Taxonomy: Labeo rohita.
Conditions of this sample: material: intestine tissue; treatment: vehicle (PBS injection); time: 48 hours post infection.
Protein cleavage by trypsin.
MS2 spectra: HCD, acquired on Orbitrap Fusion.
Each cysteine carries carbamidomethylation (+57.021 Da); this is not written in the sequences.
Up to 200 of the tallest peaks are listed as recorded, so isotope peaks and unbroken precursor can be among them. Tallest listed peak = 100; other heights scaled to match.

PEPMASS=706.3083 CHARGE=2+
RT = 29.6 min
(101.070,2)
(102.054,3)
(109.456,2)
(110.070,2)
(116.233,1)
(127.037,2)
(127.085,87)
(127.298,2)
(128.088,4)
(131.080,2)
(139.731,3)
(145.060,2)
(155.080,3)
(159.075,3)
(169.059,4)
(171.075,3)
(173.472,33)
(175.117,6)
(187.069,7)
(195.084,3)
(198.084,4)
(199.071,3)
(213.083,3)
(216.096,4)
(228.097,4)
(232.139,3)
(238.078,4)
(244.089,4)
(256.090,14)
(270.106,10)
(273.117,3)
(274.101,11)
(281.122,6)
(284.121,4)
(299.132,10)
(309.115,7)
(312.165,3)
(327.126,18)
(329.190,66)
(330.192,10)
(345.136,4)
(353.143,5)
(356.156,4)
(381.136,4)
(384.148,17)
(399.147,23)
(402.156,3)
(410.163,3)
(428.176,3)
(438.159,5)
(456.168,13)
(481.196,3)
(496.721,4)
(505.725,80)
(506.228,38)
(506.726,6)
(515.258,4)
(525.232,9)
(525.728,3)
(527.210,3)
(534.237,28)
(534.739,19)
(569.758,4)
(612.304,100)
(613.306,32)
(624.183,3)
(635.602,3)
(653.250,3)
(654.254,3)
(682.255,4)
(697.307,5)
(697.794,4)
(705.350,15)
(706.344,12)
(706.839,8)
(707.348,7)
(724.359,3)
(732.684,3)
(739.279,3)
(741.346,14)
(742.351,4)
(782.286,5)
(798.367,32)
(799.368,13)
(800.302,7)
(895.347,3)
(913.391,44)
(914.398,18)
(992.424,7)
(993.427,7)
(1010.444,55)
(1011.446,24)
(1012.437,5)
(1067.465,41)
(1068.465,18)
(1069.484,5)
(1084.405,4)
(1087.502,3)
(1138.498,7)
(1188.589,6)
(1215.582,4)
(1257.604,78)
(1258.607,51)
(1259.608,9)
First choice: EGSAGPN(+0.98)GEPGEPGR
Assignment confidence: almost certain, 99%
Chemical formula: C56H86N18O25 | Theoretical neutral mass: 1410.6012 Da | Precursor error: +0.6 ppm | Cleavages seen: 12 of 14 | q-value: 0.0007 | Source protein: Tryptophan 2,3-dioxygenase (TDO2, A0A498NRY6) | Location: 724-738 | Neutral mass: 1410.602 Da
Assignments: a1 = 102.05, int GP-CO = 127.09, int GP-CO M+1 = 128.09, int GS = 145.06, int GP = 155.08, a2 = 159.08, b2-H2O = 169.06, y1 = 175.12, b2 = 187.07, int GSA-H2O = 198.08, int GSA = 216.10, y2 = 232.14, b3-H2O = 256.09, int GPN(+0.98) = 270.11, int GSAG = 273.12, b3 = 274.10, int GEP = 284.12, y3-NH3 = 312.17, b4-H2O = 327.13, y3 = 329.19, y3 M+1 = 330.19, b4 = 345.14, b5-H2O = 384.15, int PN(+0.98)GE = 399.15, b5 = 402.16, b6-H2O = 481.20, y10-H2O++ = 496.72, y10++ = 505.73, y10++ M+1 = 506.23, y10++ M+2 = 506.73, y5 = 515.26, y11-H2O++ = 525.23, y11-H2O++ M+1 = 525.73, y11++ = 534.24, y11++ M+1 = 534.74, y12++ = 569.76, y6 = 612.30, y6 M+1 = 613.31, b8-H2O = 653.25, parent-NH3++ = 697.79, y7 = 741.35, y7 M+1 = 742.35, b9-H2O = 782.29, y8 = 798.37, y8 M+1 = 799.37, b9 = 800.30, y9 = 913.39, y9 M+1 = 914.40, y10-H2O = 992.42, y10-H2O M+1 = 993.43, y10 = 1010.44, y10 M+1 = 1011.45, y11 = 1067.47, y11 M+1 = 1068.47, y12 = 1138.50